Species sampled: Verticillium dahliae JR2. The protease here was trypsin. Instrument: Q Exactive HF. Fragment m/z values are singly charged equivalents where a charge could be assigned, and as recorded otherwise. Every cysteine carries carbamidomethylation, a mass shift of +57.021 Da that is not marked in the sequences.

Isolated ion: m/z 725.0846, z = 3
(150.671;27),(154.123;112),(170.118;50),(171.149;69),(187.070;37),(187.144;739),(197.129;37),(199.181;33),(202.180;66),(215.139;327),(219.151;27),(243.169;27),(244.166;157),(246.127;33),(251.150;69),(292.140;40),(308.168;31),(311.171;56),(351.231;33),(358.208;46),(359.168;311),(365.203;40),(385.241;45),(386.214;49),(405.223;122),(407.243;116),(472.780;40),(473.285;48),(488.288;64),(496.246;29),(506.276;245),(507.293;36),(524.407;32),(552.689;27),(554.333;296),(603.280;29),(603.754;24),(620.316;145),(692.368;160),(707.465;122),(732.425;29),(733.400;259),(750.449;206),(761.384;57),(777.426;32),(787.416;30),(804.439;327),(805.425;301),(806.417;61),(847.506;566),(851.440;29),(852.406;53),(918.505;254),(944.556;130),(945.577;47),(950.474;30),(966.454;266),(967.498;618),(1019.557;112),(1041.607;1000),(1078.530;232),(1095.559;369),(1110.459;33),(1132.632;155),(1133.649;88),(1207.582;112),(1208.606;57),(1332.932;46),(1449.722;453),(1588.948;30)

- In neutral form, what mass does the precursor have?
  The m/z less the proton mass (1.00728), all multiplied by 3, is 2172.232 Da.

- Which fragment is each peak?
  244.166: y2
358.208: y3
554.333: y5
750.449: y7
847.506: y8
944.556: y9
472.780: y9++
1041.607: y10
215.139: b2
385.241: b4
1019.557: b10
1132.632: b11
197.129: b2-H2O
187.144: a2
292.140: int PHG
311.171: int PVN
405.223: int PHGI
488.288: int PPPPV
507.293: int PVPVN
473.285: y9++ isotope

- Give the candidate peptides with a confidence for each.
  TLLGLETPHGIPPPPVPVNPK
Confidence in the match: secure, 99%

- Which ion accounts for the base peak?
  What appears at m/z 1041.607 is y10, namely the last 10 residues (PPPPVPVNPK), charge 1+.